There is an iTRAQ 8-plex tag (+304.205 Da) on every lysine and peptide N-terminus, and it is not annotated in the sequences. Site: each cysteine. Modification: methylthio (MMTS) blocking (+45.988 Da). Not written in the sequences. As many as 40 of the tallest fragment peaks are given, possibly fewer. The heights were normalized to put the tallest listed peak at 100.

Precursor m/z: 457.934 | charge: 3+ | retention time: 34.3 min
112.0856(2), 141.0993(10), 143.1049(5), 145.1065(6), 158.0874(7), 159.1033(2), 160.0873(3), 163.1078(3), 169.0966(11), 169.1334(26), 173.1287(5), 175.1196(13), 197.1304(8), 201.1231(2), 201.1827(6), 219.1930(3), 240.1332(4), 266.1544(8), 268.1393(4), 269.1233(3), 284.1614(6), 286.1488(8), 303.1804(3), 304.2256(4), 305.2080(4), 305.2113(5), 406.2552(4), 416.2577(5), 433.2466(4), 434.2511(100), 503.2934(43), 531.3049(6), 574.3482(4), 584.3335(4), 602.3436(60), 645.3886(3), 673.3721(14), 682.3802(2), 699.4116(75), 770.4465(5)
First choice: EPAAPVSIQR, 99%
Mods: only the fixed ones
Explained intensity: 79%
Bond coverage: 9 of 9
Protein: LIM and SH3 domain protein 1 (LASP1, Q14847)
Residues: 188-197
Ions assigned:
112.0856(2) [Imm-R-NH3], 141.0993(10) [none], 143.1049(5) [none], 145.1065(6) [none], 158.0874(7) [none], 159.1033(2) [none], 160.0873(3) [none], 163.1078(3) [none], 169.0966(11) [int(PA)], 169.1334(26) [none], 173.1287(5) [int(SI-CO)], 175.1196(13) [y1], 197.1304(8) [none], 201.1231(2) [int(SI)], 201.1827(6) [none], 219.1930(3) [none], 240.1332(4) [int(PAA)], 266.1544(8) [none], 268.1393(4) [none], 269.1233(3) [none], 284.1614(6) [int(PVS)], 286.1488(8) [y2-NH3], 303.1804(3) [y2], 304.2256(4) [none], 305.2080(4) [none], 305.2113(5) [intact tag], 406.2552(4) [a1], 416.2577(5) [y3], 433.2466(4) [none], 434.2511(100) [b1], 503.2934(43) [y4], 531.3049(6) [b2], 574.3482(4) [a3], 584.3335(4) [b3-H2O], 602.3436(60) [b3], 645.3886(3) [a4], 673.3721(14) [b4], 682.3802(2) [y6-NH3], 699.4116(75) [y6], 770.4465(5) [b5]

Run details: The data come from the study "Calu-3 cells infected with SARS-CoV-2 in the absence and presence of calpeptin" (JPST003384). Sample source (organism): Homo sapiens. Sample conditions: strain: Calu-3; material: cells. Digestion of the proteins employed trypsin. The data come from TripleTOF 5600.